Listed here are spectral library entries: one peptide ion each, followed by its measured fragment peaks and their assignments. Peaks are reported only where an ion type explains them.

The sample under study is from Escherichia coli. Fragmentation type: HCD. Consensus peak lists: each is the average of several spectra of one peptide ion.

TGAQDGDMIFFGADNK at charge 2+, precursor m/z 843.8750
peak(120.081, 24) imm(F)
peak(129.066, 13) int GA
peak(129.102, 42) y1-H2O
peak(130.087, 10) y1-NH3
peak(131.082, 14) a2
peak(147.113, 19) y1
peak(159.077, 81) b2
peak(200.103, 26) int AQ
peak(212.103, 10) b3-H2O
peak(230.114, 46) b3
peak(244.129, 17) y2-NH3
peak(257.125, 10) int GAQ
peak(261.156, 57) y2
peak(267.149, 8) int FF-CO
peak(288.083, 10) int DGD
peak(295.143, 8) int FF
peak(304.096, 6) int GDM
peak(315.130, 11) int AQD
peak(330.175, 7) a4
peak(340.161, 5) b4-H2O
peak(341.146, 10) b4-NH3
peak(352.165, 7) int FFG
peak(358.173, 19) b4
peak(359.159, 6) y3-NH3
peak(376.183, 27) y3
peak(391.163, 9) int FGAD
peak(416.141, 9) int QDGD
peak(419.124, 8) int DGDM
peak(447.220, 18) y4
peak(455.190, 6) b5-H2O
peak(473.199, 15) b5
peak(487.214, 6) y5-NH3
peak(504.242, 80) y5
peak(512.212, 6) b6-H2O
peak(627.236, 12) b7-H2O
peak(628.225, 6) b7-NH3
peak(633.299, 5) y6-H2O
peak(634.283, 10) y6-NH3
peak(645.246, 10) b7
peak(651.310, 73) y6
peak(720.318, 10) y13-H2O^2
peak(758.276, 7) b8-H2O
peak(776.289, 8) b8
peak(780.367, 5) y7-H2O
peak(781.354, 9) y7-NH3
peak(798.379, 100) y7
peak(911.463, 33) y8
peak(1042.504, 27) y9
peak(1157.532, 12) y10
peak(1214.552, 37) y11
peak(1329.580, 41) y12
peak(1440.613, 9) y13-NH3
Match confidence: 99%

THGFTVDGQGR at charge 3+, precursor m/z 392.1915
peak(84.045, 29) imm(Q-NH3)
peak(88.040, 24) imm(D)
peak(101.071, 12) imm(Q)
peak(110.072, 75) imm(H)
peak(112.087, 9) imm(R-NH3)
peak(120.081, 23) imm(F)
peak(158.092, 16) y1-NH3
peak(175.119, 42) y1
peak(211.119, 5) a2
peak(215.114, 9) y2-NH3
peak(221.103, 5) b2-H2O
peak(232.140, 35) y2
peak(239.114, 58) b2
peak(296.135, 23) b3
peak(343.173, 16) y3-NH3
peak(360.199, 15) y3
peak(400.193, 7) y4-NH3
peak(415.208, 11) a4
peak(417.220, 87) y4
peak(443.203, 18) b4
peak(514.237, 22) y5-H2O
peak(516.257, 5) a5
peak(526.240, 51) b5-H2O
peak(532.247, 100) y5
peak(544.251, 31) b5
peak(613.304, 4) y6-H2O
peak(625.309, 5) b6-H2O
Match confidence: 99%